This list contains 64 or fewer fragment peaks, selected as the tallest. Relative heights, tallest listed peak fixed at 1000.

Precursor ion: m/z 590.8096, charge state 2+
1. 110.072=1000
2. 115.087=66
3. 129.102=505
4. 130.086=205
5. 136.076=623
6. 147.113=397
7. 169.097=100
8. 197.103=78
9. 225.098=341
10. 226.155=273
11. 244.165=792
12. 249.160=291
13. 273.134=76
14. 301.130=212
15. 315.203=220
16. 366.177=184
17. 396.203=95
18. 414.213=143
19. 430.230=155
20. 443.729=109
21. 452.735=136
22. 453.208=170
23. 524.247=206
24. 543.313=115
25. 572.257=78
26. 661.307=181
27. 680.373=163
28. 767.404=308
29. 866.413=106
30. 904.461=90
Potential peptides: {"IYHSHIDAPK": "99%"}
Mods: none | Formula: C54H81N15O15 | Calculated monoisotopic mass: 1179.6037 Da | Mass error: +0.8 ppm | Backbone bonds with an ion: 8 of 9 | Source protein: Ceruloplasmin (CP, F6PQ46) | Species: Equus caballus | Measured neutral mass: 1179.605 Da
Peak annotations: 110.072 imm(H), 129.102 y1-H2O, 130.086 y1-NH3, 136.076 imm(Y), 147.113 y1, 169.097 int. AP, 197.103 int. HS-CO, 225.098 int. HS, 226.155 y2-H2O, 244.165 y2, 249.160 a2, 273.134 int. YH-CO, 301.130 int. YH, 315.203 y3, 366.177 int. HID, 396.203 b3-H2O, 414.213 b3, 430.230 y4, 443.729 y8-H2O++, 452.735 y8++, 453.208 int. SHID, 543.313 y5, 680.373 y6, 767.404 y7, 866.413 b7, 904.461 y8

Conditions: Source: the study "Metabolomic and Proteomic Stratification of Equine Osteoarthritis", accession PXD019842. The analysed material came from Equus caballus. Experimental condition: material: synovial fluid; extract: native (no depletion). Protease used: trypsin. These spectra were measured on Q Exactive.